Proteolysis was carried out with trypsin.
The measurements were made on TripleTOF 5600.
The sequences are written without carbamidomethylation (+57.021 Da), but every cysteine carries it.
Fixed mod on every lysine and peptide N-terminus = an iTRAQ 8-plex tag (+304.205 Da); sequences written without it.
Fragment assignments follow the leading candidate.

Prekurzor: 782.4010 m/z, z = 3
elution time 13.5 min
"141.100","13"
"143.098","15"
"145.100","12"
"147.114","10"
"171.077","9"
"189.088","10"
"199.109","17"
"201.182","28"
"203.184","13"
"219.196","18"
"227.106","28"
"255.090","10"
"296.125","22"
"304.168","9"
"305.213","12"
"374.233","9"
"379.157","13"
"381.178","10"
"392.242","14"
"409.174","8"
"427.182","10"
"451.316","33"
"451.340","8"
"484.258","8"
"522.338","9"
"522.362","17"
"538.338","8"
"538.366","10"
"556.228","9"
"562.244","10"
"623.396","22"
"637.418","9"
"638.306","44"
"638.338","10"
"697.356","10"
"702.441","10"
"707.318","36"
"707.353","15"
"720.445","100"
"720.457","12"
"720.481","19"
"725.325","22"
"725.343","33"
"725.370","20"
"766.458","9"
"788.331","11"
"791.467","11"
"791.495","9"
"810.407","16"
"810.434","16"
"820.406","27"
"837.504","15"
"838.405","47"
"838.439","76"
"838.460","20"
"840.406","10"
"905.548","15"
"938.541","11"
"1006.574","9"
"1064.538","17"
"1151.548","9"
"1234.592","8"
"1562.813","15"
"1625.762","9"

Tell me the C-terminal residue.
Residue: lysine (K).

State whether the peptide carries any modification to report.
The answer is no.

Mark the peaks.
451.32 (y(1) +K), 522.36 (y(2) +A), 623.40 (y(3) +T), 720.46 (y(4) +P), 791.50 (y(5) +A), 905.55 (y(6) +N), 1006.57 (y(7) +T), 392.24 (b(1) +S), 638.31 (b(3) +MD), 725.34 (b(4) +S), 838.44 (b(5) +L), 1064.54 (b(7) +PE), 1151.55 (b(8) +S), 1625.76 (b(13)), 702.44 (y(4)-18), 697.36 (y(11)-17^2), 820.41 (b(5)-18), 1234.59 (b(9)-18), 810.43 (a(5)), 305.21 (cleaved tag)

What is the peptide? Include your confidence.
SMDSLPESTSTNAPTAK (prob. 0.99)

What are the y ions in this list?
y1, y2, y3, y4, y5, y6 and y7.

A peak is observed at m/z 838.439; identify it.
The ion b(5) gives the peak at m/z 838.439; it corresponds to the first 5 residues (SMDSL), charge 1+.

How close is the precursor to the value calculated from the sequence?
That is an error of -9.8 ppm, since the calculated m/z is 782.4087.